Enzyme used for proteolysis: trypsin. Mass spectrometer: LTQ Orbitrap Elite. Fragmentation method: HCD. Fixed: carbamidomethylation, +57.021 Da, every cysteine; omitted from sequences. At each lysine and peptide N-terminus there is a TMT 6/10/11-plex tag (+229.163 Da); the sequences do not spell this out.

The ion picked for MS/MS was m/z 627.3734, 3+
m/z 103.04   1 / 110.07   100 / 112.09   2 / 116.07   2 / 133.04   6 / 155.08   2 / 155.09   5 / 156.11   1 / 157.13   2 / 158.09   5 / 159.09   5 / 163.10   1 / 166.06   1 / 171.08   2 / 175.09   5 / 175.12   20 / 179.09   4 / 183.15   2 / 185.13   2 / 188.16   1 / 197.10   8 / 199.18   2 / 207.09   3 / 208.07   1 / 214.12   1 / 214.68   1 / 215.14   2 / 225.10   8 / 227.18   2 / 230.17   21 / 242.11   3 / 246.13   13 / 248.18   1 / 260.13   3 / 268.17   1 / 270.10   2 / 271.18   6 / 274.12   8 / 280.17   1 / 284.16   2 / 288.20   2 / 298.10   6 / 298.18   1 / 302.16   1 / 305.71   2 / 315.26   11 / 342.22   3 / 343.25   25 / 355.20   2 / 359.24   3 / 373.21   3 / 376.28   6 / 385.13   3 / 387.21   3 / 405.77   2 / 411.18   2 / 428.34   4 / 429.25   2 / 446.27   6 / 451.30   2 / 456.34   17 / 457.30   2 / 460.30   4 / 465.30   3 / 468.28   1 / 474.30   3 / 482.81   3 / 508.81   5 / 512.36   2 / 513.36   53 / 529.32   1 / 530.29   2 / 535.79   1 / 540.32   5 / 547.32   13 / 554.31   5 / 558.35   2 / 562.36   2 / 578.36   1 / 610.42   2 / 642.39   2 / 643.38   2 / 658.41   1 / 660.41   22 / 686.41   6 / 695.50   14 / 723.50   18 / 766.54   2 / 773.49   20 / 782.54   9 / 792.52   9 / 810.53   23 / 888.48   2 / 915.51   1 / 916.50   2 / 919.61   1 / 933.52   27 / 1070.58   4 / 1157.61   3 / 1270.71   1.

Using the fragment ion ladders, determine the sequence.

The neutral mass calculated from the precursor m/z 627.3734 and charge 3+ is 1879.098 Da.

The y series goes from the C-terminus, and its starting value is water plus a proton (19.018):
y1 175.12: +156.10 = R
y2 288.20: +113.08 = L/I
y3 359.24: +71.04 = A
y4 446.27: +87.03 = S
y5 547.32: +101.05 = T
y6 660.41: +113.09 = L/I
y7 773.49: +113.08 = L/I
y8 933.52: +160.03 = C(+57.02)
y9 1070.58: +137.06 = H
y10 1157.61: +87.03 = S
Delta mass, final y ion to intact peptide (MH+): 722.50 = an unresolved gap

From a start of one proton (1.007), the b ions read from the N-terminal end:
b1 343.25: +342.24 = L/I with the terminal +229.16
b2 456.34: +113.09 = L/I
b3 513.36: +57.02 = G
b5 723.50: +210.14 = possibly L/I + P
b6 810.53: +87.03 = S

Together the steps give LLG(210.14 Da)SHCLLTSALR, with each open stretch written as its mass. Read L as L or I.

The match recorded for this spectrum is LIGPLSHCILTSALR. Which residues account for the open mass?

The gap of 210.14 is PL, calculated 210.137.
Peptide mass: 1879.092 Da (calculated).

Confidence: 0.99
Identified fragments: y1 +R = 175.12, y2 +L = 288.20, y3 +A = 359.24, y4 +S = 446.27, y5 +T = 547.32, y6 +L = 660.41, y7 +I = 773.49, y8 +C = 933.52, y9 +H = 1070.58, y9^2+ = 535.79, y10 +S = 1157.61, b1 +L = 343.25, b2 +I = 456.34, b3 +G = 513.36, b5 +PL = 723.50, b6 +S = 810.53, b7^2+ +H = 474.30, b8^2+ +C = 554.31, y1-17 = 158.09, y2-17 = 271.18, y3-17 = 342.22, y4-17 = 429.25, y5-18 = 529.32, y6-18 = 642.39, y6-17 = 643.38, y8-18 = 915.51, y8-17 = 916.50, b6-18 = 792.52, b7-18^2+ = 465.30, a1 = 315.26, a2 = 428.34, a5 = 695.50, a6 = 782.54, internal GP = 155.08, internal AL-28 = 157.13, internal AL = 185.13, internal SH-28 = 197.10, internal IL-28 = 199.18, internal SH-18 = 207.09, internal LT = 215.14, internal SH = 225.10, internal IL = 227.18, internal TSA-18 = 242.11, internal CI-28 = 246.13, internal TSA = 260.13, internal IGP = 268.17, internal HC-28 = 270.10, internal CI = 274.12, internal PLS-18 = 280.17, internal HC = 298.10, internal PLS = 298.18, internal GPLS = 355.20, internal LTSA = 373.21, internal SHC = 385.13, internal CIL = 387.21, internal HCI = 411.18, H immonium = 110.07, R-17 immonium = 112.09, C(cam) immonium = 133.04, tag ion = 230.17